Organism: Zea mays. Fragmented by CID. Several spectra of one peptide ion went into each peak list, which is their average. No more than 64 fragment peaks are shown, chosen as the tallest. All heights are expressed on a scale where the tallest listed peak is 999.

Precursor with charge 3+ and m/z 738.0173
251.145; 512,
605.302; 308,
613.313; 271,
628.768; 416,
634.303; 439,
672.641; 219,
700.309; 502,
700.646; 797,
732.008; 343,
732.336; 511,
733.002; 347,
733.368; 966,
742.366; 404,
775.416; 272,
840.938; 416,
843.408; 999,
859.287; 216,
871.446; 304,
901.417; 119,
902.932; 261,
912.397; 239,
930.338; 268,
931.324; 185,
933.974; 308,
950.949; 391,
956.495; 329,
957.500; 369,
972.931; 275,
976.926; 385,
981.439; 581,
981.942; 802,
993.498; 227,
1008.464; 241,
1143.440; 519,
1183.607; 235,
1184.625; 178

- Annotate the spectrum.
  251.145: b2
605.302: y5
628.768: b11 2+
700.309: y18 3+
700.646: y18 3+ iso1
732.008: precursor-H2O 3+
732.336: precursor-NH3 3+
742.366: y6
843.408: y7
859.287: b7
901.417: y16 2+
912.397: b16 2+
930.338: b8
956.495: y8
957.500: y8 iso1
972.931: y17-NH3 2+
976.926: b17 2+
981.439: y17 2+
981.942: y17 2+ iso1
1143.440: b10
1183.607: y10
1184.625: y10 iso1

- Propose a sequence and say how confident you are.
  1. LHC[+57.0215]DMSDAVNILTHTDEIK (prob. 99%)